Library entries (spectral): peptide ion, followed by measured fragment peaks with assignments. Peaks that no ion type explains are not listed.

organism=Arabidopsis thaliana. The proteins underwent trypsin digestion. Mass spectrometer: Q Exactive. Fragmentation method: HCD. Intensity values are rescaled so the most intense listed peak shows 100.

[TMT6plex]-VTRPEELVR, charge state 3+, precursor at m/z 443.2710
	mz:112.087 int:28 "Imm-R-17"
	mz:158.092 int:13 "y1-17"
	mz:175.119 int:100 "y1"
	mz:199.108 int:9 "internal-PE-28"
	mz:227.104 int:8 "internal-PE"
	mz:230.170 int:34 "intact tag"
	mz:257.162 int:9 "y2-17"
	mz:293.699 int:18 "b3^2"
	mz:301.245 int:8 "a1"
	mz:329.240 int:27 "b1"
	mz:356.146 int:11 "internal-PEE"
	mz:371.709 int:8 "y6^2"
	mz:387.273 int:17 "y3"
	mz:406.745 int:11 "b5^2"
	mz:430.288 int:10 "b2"
	mz:500.289 int:6 "y8^2"
	mz:516.314 int:31 "y4"
	mz:527.810 int:23 "b7^2"
	mz:569.361 int:27 "b3-17"
	mz:627.349 int:11 "y5-18"
	mz:645.360 int:15 "y5"
	mz:742.413 int:52 "y6"
	mz:982.539 int:8 "y8-17"
Assignment confidence: near certain